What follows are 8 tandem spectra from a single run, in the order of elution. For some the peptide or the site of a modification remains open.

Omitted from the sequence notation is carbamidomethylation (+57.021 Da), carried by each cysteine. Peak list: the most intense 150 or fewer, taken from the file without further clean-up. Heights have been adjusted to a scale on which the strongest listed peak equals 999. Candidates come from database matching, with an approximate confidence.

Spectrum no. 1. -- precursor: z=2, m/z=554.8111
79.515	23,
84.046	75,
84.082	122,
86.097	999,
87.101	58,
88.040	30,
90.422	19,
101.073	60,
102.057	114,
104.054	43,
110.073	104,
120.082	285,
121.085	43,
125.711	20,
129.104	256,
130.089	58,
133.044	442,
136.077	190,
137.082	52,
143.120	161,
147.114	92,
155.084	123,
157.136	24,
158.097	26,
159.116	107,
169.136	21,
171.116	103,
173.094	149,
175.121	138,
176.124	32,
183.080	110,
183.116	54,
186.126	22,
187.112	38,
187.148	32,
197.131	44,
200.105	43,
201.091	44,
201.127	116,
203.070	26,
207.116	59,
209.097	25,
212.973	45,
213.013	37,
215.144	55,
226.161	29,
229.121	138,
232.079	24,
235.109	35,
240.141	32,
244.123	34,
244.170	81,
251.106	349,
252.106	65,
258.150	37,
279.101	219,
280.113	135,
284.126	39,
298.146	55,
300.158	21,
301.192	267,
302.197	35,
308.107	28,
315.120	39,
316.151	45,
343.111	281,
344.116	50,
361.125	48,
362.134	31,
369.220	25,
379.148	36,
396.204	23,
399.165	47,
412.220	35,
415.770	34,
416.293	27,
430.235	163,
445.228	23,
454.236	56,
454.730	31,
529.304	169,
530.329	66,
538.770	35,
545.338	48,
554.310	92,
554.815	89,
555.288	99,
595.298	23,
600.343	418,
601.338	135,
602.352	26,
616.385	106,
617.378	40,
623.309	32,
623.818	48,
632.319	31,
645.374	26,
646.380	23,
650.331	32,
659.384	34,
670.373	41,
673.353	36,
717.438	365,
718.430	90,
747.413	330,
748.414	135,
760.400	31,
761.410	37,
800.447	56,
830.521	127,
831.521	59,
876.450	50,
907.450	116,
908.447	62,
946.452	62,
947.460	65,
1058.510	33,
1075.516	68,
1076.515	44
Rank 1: DYITAEIKR (90%)
Mods: none
Chemical formula: C49H81N13O16
Calculated monoisotopic mass: 1107.5924 Da
From protein: Prefoldin subunit 6 (PFDN6, O15212)
Protein positions: 81-89
Precursor neutral mass: 1107.608 Da
Peaks accounted for:
Imm-E-18: 84.046
Imm-K-17: 84.082
Imm-L/I: 86.097
Imm-L/I+i: 87.101
a1: 88.040
Imm-E: 102.057
Imm-Y: 136.077
Imm-Y+i: 137.082
y1-17: 158.097
y1: 175.121
y1+i: 176.124
a2: 251.106
a2+i: 252.106
b2: 279.101
y7(2+): 415.770
y4: 545.338
y5: 616.385
y6: 717.438
y7: 830.521
y7+i: 831.521

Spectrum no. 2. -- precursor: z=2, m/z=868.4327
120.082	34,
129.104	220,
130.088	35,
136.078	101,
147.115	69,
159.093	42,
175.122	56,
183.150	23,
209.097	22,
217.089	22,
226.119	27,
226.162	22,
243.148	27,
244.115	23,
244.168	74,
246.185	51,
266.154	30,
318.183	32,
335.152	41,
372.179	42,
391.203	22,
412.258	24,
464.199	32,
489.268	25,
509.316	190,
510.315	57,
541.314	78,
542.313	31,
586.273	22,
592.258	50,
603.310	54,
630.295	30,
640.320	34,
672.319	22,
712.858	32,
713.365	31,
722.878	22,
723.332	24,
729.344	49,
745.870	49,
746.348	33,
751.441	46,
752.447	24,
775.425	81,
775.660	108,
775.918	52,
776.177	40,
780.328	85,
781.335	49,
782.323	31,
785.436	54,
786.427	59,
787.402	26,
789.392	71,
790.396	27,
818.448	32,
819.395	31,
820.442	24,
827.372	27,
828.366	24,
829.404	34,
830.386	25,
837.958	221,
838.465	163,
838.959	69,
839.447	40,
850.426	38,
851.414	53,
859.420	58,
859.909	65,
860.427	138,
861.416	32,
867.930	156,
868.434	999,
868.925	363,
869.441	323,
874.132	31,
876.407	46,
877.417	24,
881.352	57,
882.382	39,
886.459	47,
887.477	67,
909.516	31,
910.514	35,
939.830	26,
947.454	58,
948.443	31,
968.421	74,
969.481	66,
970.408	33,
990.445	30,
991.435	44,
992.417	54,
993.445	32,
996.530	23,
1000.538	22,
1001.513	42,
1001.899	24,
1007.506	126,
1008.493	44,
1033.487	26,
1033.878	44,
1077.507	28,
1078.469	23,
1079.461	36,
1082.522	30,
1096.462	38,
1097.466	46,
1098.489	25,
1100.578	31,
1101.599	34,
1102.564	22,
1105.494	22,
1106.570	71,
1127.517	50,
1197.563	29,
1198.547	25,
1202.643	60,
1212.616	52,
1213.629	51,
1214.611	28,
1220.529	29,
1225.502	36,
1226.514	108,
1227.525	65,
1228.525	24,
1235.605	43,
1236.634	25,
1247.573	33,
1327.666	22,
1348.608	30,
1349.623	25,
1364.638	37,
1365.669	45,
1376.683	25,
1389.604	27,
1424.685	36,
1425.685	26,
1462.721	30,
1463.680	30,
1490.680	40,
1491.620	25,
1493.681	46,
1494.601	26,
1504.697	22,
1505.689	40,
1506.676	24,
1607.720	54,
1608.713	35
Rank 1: KNEEEVFAWNNEVK (99%)
Mods: none
Chemical formula: C77H114N20O26
Calculated monoisotopic mass: 1734.8213 Da
From protein: Alpha-aminoadipic semialdehyde dehydrogenase (ALDH7A1, P49419)
Protein positions: 439-452
Precursor neutral mass: 1734.851 Da
Peaks accounted for:
Imm-F: 120.082
y1-18: 129.104
y1-17: 130.088
y1: 147.115
Imm-W: 159.093
b2-17: 226.119
b2: 243.148
y2: 246.185
int VFA: 318.183
y4: 489.268
y5: 603.310
b11-18(2+): 672.319
b6: 729.344
y6: 789.392
y6+i: 790.396
p-18(2+): 859.420
p-17(2+): 859.909
y7: 860.427
b7: 876.407
b7+i: 877.417
b8: 947.454
y8: 1007.506
y9: 1106.570
y10: 1235.605
b10: 1247.573
y11: 1364.638
b12: 1490.680
y12: 1493.681
y13: 1607.720
y13+i: 1608.713

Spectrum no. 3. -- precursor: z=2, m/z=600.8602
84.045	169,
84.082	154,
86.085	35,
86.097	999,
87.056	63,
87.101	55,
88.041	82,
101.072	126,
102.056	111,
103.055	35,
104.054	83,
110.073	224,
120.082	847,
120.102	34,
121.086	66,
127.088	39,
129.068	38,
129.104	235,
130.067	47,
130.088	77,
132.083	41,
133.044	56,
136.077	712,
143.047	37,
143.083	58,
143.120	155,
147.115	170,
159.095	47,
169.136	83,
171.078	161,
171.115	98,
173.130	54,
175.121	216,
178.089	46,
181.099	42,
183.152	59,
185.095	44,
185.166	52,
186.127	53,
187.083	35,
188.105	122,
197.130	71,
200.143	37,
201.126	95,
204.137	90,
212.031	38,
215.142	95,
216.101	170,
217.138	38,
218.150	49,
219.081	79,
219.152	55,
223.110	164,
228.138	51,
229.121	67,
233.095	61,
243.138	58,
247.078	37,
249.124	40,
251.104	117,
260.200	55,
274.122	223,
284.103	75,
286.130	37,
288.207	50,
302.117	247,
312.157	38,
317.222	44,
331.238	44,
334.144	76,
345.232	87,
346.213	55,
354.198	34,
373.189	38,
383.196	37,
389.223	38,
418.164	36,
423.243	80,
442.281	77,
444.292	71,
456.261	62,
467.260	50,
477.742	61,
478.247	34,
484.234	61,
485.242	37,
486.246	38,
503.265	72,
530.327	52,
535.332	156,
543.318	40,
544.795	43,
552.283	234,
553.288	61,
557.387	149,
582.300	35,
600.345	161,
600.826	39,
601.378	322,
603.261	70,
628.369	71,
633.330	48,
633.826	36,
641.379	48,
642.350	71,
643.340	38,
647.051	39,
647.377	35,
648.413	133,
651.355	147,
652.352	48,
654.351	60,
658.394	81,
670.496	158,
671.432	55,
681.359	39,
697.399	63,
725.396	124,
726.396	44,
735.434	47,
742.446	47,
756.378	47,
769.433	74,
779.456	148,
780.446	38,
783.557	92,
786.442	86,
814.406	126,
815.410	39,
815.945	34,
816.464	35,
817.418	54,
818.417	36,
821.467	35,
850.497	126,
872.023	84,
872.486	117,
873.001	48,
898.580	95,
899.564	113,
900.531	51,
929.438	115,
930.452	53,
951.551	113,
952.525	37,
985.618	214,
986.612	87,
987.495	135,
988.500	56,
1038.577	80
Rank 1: NTSDIILVGLR (90%)
Mods: none
Chemical formula: C52H93N15O17
Calculated monoisotopic mass: 1199.6874 Da
Precursor neutral mass: 1199.706 Da
Peaks accounted for:
Imm-L/I: 86.097
a1: 87.056
Imm-L/I+i: 87.101
Imm-D: 88.041
y1: 175.121
a2: 188.105
b2: 216.101
y2: 288.207
y3: 345.232
b4: 418.164
y4: 444.292
y5: 557.387
y7: 783.557
y8: 898.580
y9: 985.618

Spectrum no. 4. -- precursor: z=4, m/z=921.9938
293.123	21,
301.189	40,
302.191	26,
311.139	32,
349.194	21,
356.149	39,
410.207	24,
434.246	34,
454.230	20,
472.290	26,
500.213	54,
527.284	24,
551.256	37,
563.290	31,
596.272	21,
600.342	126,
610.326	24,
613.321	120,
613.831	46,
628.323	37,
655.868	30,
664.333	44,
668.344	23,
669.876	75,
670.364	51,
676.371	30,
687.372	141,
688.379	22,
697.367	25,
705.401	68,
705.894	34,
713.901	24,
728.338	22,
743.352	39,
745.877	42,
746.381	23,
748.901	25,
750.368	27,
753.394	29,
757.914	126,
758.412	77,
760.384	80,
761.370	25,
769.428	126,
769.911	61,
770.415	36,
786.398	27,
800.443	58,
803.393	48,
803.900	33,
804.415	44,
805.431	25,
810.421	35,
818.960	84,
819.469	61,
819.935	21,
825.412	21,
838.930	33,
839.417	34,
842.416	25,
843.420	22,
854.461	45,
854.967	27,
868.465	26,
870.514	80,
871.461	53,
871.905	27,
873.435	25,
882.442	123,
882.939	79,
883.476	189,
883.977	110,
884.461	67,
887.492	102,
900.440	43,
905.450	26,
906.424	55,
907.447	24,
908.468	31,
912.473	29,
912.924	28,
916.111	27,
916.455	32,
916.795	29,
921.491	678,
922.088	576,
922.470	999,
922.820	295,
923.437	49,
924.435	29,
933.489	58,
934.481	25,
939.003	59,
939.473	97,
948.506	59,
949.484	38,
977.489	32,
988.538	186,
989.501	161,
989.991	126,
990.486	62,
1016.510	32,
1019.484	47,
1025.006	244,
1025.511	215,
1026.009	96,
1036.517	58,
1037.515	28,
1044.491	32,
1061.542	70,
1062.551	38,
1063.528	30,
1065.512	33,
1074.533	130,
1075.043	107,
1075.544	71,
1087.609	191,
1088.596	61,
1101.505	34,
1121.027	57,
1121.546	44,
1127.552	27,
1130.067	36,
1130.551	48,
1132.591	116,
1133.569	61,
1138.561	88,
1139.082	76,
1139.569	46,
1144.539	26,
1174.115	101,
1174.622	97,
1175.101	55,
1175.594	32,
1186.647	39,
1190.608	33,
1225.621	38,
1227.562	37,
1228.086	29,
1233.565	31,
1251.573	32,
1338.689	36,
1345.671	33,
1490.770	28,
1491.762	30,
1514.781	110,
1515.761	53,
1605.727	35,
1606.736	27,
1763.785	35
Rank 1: KQSKPVTTPEEIAQVATISAN(+0.98)GDKEIGNIISDAMK (90%)
Mods: deamidation on N21
Chemical formula: C157H266N42O57S
Calculated monoisotopic mass: 3683.8928 Da
From protein: 60 kDa heat shock protein, mitochondrial (HSPD1, P10809)
Protein positions: 157-191
Precursor neutral mass: 3683.946 Da
Peaks accounted for:
y3: 349.194
b4: 472.290
y5: 551.256
b11(2+): 613.321
y6: 664.333
b12(2+): 669.876
b19(3+): 670.364
y14(2+): 745.877
y14(2+)+i: 746.381
y7-17: 760.384
b14(2+): 769.428
y15(2+): 803.393
y15(2+)+i: 803.900
b15-17(2+): 810.421
b15(2+): 818.960
b15(2+)+i: 819.469
b16(2+): 854.461
b16(2+)+i: 854.967
b8: 870.514
y8-18: 873.435
y17(2+): 882.442
y17(2+)+i: 882.939
y19(2+): 989.501
y20-17(2+): 1016.510
y20(2+): 1025.006
y20(2+)+i: 1025.511
y20(2+)+2i: 1026.009
y21(2+): 1074.533
y21(2+)+i: 1075.043
y21(2+)+2i: 1075.544
y22-17(2+): 1130.067
y22(2+): 1138.561
y23(2+): 1174.115
y23(2+)+i: 1174.622
b23-18(2+): 1175.101
b23-18(2+)+i: 1175.594
y11: 1190.608
b11: 1225.621
y14: 1490.770
y14+i: 1491.762

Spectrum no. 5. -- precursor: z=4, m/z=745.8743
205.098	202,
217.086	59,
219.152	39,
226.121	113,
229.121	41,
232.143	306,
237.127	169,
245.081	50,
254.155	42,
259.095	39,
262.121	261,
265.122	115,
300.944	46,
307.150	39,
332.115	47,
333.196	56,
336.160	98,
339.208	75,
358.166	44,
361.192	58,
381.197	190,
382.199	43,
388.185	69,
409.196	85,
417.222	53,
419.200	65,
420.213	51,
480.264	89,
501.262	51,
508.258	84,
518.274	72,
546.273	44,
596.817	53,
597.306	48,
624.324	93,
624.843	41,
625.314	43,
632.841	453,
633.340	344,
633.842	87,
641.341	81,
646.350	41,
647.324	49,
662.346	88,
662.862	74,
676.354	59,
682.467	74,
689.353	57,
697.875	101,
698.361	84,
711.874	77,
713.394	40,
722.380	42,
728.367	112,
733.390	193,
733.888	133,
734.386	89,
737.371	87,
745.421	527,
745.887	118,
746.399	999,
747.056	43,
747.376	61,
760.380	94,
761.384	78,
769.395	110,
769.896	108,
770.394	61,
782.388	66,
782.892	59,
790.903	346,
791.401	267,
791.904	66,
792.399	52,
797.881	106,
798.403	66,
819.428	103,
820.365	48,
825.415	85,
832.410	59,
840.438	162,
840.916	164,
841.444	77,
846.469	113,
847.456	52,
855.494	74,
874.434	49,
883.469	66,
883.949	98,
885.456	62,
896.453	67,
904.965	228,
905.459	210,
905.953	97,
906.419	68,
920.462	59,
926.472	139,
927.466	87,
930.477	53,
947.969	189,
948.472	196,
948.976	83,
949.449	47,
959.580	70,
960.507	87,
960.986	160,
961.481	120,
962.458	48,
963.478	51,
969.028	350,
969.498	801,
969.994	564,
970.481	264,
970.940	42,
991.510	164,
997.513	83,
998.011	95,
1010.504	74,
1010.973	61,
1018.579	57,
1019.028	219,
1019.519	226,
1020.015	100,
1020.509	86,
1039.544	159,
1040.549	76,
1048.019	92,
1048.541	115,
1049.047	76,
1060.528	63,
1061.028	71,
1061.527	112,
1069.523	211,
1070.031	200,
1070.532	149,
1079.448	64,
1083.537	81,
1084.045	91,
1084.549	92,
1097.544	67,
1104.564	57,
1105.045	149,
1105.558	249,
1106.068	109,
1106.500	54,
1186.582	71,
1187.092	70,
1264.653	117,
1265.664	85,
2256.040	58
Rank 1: GFGFVTYATVEEVDAAMNARPHK(+43.01)VDGR (35%) / none of these (65%)
Precursor neutral mass: 2979.468 Da
Peaks accounted for:
b2: 205.098
y2: 232.143
b3: 262.121
int TYA: 336.160
int VEE: 358.166
a4: 381.197
a4+i: 382.199
b4: 409.196
y7-18(2+): 417.222
a5: 480.264
b5: 508.258
y10(2+): 596.817
y11(2+): 662.346
y12-17(2+): 689.353
y12(2+): 697.875
y13(2+): 733.390
y13(2+)+i: 733.888
y13(2+)+2i: 734.386
y6-17: 737.371
y14-17(2+): 782.388
y14-17(2+)+i: 782.892
y14(2+): 790.903
y14(2+)+i: 791.401
y14(2+)+2i: 791.904
y14(2+)+3i: 792.399
b8-18: 825.415
y15(2+): 840.438
y16-17(2+): 896.453
y16(2+): 904.965
y16(2+)+i: 905.459
y16(2+)+2i: 905.953
y18-17(2+): 1010.504
y18(2+): 1019.028
y19-18(2+): 1060.528
y19-18(2+)+i: 1061.028
y19-18(2+)+2i: 1061.527
y19(2+): 1069.523
y19(2+)+i: 1070.031
y19(2+)+2i: 1070.532
y20(2+): 1105.045
y21(2+): 1186.582
y21(2+)+i: 1187.092

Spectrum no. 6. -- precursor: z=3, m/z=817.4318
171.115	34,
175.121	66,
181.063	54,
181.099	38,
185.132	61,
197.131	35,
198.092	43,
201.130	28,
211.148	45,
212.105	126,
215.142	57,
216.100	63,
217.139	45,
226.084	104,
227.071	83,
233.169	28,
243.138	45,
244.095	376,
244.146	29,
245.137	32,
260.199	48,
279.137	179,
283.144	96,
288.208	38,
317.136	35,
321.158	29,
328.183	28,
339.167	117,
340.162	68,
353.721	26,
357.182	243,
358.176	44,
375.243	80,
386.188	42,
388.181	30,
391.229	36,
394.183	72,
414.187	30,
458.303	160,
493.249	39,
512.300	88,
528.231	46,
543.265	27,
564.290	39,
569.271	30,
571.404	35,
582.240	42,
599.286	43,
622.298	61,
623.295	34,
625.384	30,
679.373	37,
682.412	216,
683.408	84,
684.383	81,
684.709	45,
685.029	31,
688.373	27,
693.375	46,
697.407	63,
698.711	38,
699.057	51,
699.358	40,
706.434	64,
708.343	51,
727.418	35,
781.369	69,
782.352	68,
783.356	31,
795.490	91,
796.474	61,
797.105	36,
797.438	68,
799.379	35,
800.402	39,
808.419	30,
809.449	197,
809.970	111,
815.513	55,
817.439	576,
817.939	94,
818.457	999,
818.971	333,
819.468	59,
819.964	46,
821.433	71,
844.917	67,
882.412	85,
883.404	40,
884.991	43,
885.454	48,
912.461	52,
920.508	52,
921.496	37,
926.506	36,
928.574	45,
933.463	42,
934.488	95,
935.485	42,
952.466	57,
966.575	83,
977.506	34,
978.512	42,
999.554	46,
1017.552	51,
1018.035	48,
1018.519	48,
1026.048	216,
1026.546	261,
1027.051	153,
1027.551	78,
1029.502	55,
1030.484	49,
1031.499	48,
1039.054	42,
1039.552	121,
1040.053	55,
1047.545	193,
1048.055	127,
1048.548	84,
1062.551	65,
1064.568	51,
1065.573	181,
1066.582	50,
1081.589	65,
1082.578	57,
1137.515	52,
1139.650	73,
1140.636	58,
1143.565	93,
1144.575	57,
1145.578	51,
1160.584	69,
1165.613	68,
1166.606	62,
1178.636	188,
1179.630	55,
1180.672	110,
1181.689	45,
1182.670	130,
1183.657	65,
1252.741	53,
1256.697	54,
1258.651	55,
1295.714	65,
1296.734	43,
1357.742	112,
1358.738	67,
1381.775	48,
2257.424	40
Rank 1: no peptide assigned
Precursor neutral mass: 2449.274 Da

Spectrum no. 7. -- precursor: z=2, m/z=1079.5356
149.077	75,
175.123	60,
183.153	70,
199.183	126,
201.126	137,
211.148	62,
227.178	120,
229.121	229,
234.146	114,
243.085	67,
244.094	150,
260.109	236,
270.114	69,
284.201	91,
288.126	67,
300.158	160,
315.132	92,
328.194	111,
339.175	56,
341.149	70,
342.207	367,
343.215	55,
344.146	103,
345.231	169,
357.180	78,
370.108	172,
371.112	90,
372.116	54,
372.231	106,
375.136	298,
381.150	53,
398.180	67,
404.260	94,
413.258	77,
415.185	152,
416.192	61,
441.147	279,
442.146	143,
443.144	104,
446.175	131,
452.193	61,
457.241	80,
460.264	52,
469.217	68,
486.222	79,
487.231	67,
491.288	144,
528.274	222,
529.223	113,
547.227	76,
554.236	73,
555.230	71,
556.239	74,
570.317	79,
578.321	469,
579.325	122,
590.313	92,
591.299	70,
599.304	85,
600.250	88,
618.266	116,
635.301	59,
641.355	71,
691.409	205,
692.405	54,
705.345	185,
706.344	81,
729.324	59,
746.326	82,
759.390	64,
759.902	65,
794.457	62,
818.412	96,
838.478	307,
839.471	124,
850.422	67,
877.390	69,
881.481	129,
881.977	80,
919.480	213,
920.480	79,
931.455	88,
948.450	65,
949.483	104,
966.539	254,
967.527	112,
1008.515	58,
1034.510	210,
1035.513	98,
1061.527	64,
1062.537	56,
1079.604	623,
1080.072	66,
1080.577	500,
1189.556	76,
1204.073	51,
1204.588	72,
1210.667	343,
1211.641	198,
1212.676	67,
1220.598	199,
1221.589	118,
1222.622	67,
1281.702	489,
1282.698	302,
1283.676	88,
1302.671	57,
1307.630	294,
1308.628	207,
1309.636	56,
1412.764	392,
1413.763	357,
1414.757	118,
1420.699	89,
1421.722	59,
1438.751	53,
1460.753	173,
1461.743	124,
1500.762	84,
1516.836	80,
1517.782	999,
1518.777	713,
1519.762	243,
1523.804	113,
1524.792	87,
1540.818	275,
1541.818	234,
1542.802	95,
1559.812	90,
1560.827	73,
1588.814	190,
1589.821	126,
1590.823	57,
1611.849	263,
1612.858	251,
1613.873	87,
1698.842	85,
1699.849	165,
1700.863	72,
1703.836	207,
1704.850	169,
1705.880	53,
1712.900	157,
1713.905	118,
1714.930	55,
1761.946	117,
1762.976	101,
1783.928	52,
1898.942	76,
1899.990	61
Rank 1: MQDATAQMAMLQFISSGLSK (99%)
Mods: none
Chemical formula: C91H152N24O30S3
Calculated monoisotopic mass: 2157.0268 Da
From protein: Aconitate hydratase, mitochondrial (ACO2, Q99798)
Protein positions: 98-117
Precursor neutral mass: 2157.057 Da
Peaks accounted for:
y2: 234.146
b2-17: 243.085
b2: 260.109
int QDA: 315.132
b3: 375.136
y4: 404.260
b4: 446.175
y5: 491.288
b5-18: 529.223
b5: 547.227
y6: 578.321
y6+i: 579.325
b6-18: 600.250
b6: 618.266
y12(2+): 641.355
y7: 691.409
b7: 746.326
y8: 838.478
y9: 966.539
y11: 1210.667
y12: 1281.702
y12+i: 1282.698
y13: 1412.764
y13+i: 1413.763
y13+2i: 1414.757
y14-17: 1523.804
y14: 1540.818
y14+i: 1541.818
y15: 1611.849
y15+i: 1612.858
y15+2i: 1613.873
y16: 1712.900
y16+i: 1713.905
y17: 1783.928
y18: 1898.942

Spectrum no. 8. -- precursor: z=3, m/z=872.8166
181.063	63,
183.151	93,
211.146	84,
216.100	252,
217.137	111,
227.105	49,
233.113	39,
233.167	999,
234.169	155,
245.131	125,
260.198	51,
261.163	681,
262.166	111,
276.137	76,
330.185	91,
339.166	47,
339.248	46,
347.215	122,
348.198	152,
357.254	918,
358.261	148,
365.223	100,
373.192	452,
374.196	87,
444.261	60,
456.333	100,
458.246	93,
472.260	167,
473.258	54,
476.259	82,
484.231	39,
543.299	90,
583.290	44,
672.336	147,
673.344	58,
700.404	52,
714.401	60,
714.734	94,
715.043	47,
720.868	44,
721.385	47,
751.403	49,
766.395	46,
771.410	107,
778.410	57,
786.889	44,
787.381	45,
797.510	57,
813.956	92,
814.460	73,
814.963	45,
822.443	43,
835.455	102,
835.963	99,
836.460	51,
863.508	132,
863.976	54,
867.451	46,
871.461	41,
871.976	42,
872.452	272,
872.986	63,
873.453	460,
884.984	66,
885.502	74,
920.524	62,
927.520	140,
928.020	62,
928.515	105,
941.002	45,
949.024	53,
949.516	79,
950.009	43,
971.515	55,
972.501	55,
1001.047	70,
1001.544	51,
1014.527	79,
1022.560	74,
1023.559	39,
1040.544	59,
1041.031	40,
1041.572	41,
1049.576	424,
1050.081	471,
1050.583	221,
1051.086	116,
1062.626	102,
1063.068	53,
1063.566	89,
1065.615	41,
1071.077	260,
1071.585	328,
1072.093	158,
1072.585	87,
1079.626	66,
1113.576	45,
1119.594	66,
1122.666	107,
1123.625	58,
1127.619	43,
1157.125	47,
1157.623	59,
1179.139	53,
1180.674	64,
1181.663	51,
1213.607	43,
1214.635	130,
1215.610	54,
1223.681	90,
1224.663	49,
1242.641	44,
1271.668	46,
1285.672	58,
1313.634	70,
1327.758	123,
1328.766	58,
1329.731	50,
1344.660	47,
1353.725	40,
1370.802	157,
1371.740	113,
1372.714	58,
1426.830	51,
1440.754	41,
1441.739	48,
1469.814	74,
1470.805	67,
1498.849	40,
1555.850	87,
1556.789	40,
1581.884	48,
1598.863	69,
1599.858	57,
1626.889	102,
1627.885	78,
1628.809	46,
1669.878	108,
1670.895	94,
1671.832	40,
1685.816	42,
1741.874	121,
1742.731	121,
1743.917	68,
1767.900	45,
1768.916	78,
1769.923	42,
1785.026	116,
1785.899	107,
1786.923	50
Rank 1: none found
Precursor neutral mass: 2615.428 Da

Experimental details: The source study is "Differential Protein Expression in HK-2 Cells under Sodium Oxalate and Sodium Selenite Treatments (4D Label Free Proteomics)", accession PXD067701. Sample from Homo sapiens. Sample details: strain: HK-2; material: cells. Proteins were proteolysed with trypsin. Instrument: Q Exactive (fragmentation by HCD).